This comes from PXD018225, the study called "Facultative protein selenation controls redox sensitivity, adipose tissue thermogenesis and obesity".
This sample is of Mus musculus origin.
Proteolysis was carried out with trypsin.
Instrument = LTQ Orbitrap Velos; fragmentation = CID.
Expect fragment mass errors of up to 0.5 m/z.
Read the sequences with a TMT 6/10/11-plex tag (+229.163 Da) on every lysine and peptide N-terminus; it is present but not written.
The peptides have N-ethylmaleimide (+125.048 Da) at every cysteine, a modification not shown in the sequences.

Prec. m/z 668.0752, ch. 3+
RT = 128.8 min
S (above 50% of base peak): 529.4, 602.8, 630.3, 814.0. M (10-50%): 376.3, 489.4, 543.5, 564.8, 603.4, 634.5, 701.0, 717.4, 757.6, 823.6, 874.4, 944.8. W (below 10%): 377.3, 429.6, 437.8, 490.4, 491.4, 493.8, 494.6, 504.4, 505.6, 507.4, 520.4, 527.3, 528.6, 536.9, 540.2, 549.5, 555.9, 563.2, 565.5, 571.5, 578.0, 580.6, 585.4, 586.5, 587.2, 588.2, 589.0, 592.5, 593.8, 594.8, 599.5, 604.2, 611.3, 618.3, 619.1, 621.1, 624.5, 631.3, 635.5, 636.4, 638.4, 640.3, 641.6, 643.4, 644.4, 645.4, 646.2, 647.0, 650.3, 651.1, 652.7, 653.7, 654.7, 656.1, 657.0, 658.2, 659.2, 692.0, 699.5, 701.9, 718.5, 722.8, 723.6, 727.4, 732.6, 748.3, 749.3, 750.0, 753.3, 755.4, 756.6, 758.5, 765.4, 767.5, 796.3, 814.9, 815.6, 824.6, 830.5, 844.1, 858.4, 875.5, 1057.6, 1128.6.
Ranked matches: {"ILE[Methyl]QFPGGSIDLLK": "good"}
Formula: C88[13C]8H158N18[15N]2O25
Explained intensity: 36%
Cleavages seen: 8 of 13
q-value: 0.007
Protein match: Ethylmalonyl-CoA decarboxylase (Echdc1, Q9D9V3)
Position in protein: 61-74
Species: Mus musculus
Neutral mass: 2001.204 Da
Fragment assignments: 376.3 -> y1, 377.3 -> y1 M+1, 489.4 -> y2, 490.4 -> y2 M+1, 543.5 -> b8++, 564.8 -> y9++, 578.0 -> b9-H2O++, 587.2 -> b9++, 634.5 -> b10-H2O++, 701.0 -> b11++, 717.4 -> y4, 718.5 -> y4 M+1, 727.4 -> b4, 757.6 -> b12++, 814.0 -> b13++, 874.4 -> b5, 875.5 -> b5 M+1, 1128.6 -> y9